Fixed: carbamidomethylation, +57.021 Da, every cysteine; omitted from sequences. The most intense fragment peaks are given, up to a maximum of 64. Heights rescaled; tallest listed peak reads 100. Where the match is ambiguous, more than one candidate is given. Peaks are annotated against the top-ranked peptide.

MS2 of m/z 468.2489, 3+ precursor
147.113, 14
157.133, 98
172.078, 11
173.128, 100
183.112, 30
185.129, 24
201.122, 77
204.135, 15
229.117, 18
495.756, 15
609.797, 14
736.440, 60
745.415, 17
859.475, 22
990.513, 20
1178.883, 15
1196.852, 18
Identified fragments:
| m/z | ion |
|---|---|
| 147.113 | y1 |
| 204.135 | y2 |
| 745.415 | y7 |
| 859.475 | y8 |
| 990.513 | y9 |
| 495.756 | y9++ |
| 185.129 | b2 |
| 157.133 | a2 |
First choice: AIEVMNGKEINGK
Conf.: 0.99
Formula: C59H103N17O20S; Matched intensity: 39%; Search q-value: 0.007; Residues the ladder does not order: A1-I2, E3-V4, G7-N11

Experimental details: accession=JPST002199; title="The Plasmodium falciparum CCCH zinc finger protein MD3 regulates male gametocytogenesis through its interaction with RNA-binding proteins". The digestion used trypsin. The peptide ions were fragmented by HCD.